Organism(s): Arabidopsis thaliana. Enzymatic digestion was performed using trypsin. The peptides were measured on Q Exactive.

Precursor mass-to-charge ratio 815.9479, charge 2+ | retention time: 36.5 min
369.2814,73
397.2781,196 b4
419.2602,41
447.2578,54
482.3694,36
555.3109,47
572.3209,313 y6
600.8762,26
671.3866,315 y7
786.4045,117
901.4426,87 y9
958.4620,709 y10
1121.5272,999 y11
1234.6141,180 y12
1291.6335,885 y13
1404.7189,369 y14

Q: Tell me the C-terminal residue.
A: That is arginine (R).

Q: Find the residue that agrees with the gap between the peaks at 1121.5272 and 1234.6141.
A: The observed gap, 113.0869, agrees with the residue mass of leucine or isoleucine (L/I), 113.0841.

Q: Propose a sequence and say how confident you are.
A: IIIGLYGDDVPAGTAR, probability 0.99

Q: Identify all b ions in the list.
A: b4.

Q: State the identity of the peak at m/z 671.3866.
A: mz=671.3866; ion=y7; description=the last 7 residues (VPAGTAR), charge 1+